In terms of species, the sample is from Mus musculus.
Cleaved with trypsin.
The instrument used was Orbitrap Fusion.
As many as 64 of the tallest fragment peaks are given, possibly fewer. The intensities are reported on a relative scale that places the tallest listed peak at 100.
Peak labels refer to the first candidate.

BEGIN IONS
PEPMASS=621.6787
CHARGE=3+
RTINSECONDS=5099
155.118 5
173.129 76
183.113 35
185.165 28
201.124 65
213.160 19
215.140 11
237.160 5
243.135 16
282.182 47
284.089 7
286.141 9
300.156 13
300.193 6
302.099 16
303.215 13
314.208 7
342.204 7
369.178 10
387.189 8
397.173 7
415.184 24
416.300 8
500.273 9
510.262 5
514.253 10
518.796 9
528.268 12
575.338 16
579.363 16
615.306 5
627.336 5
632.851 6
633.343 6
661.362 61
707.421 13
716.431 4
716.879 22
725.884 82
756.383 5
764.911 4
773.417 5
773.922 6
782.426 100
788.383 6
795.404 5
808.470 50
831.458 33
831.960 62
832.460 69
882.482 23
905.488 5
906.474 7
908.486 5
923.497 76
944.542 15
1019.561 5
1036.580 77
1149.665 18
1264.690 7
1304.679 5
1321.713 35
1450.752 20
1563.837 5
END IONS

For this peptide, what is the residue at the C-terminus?
That is lysine (K).

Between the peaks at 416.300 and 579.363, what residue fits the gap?
Delta = 163.063; match: tyrosine (Y) (residue mass 163.063).

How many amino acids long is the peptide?
Number of residues: 16.

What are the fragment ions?
y2+ (303.215), y3+ (416.300), y4+ (579.363), y5+ (707.421), y6+ (808.470), y7+ (923.497), y8+ (1036.580), y8++ (518.796), y9+ (1149.665), y9++ (575.338), y10+ (1264.690), y10++ (632.851), y11+ (1321.713), y11++ (661.362), y12+ (1450.752), y12++ (725.884), y13+ (1563.837), y13++ (782.426), y14++ (831.960), y15++ (882.482), b2+ (201.124), b3+ (300.193), y7-H2O+ (905.488), y7-NH3+ (906.474), y8-NH3+ (1019.561), y11-NH3+ (1304.679), y12-H2O++ (716.879), y13-H2O++ (773.417), b2-H2O+ (183.113), b3-H2O+ (282.182), a2+ (173.129), int(VL-CO) (185.165), int(VL) (213.160), int(LE-CO) (215.140), int(LE) (243.135), int(EGD-H2O) (284.089), int(GDI) (286.141), int(LEG) (300.156), int(EGD) (302.099), int(TVL) (314.208), int(VLE) (342.204), int(LEGD) (415.184), y10++ isotope (633.343), y13-H2O++ isotope (773.922), y14++ isotope (832.460)

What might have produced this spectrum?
{"VTVLEGDILDTQYLRK": 0.99}

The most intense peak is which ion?
The ion y13++ gives the peak at m/z 782.426; it corresponds to the last 13 residues (LEGDILDTQYLRK), charge 2+.

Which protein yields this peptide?
3 beta-hydroxysteroid dehydrogenase/Delta 5-->4-isomerase type 6 (Hsd3b6, O35469), residues 56 to 71.